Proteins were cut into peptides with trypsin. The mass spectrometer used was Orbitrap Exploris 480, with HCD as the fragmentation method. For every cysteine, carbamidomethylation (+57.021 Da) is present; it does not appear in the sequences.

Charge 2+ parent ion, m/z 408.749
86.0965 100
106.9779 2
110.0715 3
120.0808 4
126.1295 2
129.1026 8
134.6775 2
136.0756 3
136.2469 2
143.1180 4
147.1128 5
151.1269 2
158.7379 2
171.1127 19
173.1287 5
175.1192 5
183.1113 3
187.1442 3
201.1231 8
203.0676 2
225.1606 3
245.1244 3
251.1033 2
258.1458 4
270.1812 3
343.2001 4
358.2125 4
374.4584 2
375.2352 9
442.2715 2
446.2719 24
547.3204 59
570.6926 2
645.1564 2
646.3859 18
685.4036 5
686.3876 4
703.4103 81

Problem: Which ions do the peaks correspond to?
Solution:
y1 175.1192
y3 375.2352
y4 446.2719
y5 547.3204
y6 646.3859
y7 703.4103
b2 171.1127
b3 270.1812
y2-NH3 245.1244
y3-NH3 358.2125
y7-H2O 685.4036
y7-NH3 686.3876
y7-H2O(2+) 343.2001
a2 143.1180
VT-CO internal 173.1287
VT-H2O internal 183.1113
VT internal 201.1231
GVT internal 258.1458
imm. L/I 86.0965

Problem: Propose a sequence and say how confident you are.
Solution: IGVTALSR
ID confidence: 0.99

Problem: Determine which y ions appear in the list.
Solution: y1, y3, y4, y5, y6 and y7.

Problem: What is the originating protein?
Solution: carbonyl reductase (NADPH) (RvY_01269-1, A0A1D1UFP8, Ramazzottius varieornatus), residues 210 to 217.

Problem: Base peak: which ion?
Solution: The peak at m/z 86.0965 is the ion imm. L/I, which here means the immonium ion of leucine or isoleucine.